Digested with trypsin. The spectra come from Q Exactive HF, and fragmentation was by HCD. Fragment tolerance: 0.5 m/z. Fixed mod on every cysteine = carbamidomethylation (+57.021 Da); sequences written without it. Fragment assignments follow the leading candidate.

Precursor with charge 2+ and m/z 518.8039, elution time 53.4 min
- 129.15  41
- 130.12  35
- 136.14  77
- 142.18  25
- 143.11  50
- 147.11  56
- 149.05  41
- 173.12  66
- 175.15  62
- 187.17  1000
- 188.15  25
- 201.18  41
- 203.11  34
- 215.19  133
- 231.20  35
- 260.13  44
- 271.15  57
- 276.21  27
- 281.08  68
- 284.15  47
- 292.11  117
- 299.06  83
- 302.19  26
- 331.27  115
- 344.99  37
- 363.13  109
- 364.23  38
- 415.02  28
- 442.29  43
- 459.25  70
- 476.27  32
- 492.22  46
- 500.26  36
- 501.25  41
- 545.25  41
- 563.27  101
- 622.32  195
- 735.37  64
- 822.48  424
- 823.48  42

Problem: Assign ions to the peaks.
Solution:
187.17 a2+
822.48 y7+
622.32 y5+
215.19 b2+
331.27 y3+
136.14 imm(Y)
459.25 y4+
735.37 y6+
147.11 y1+
284.15 b3-H2O+
260.13 y2+
442.29 y4-NH3+
823.48 y7+ isotope
129.15 y1-H2O+
302.19 b3+

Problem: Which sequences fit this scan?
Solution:
* TLSIYQALK [confident]

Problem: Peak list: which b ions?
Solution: b2 and b3.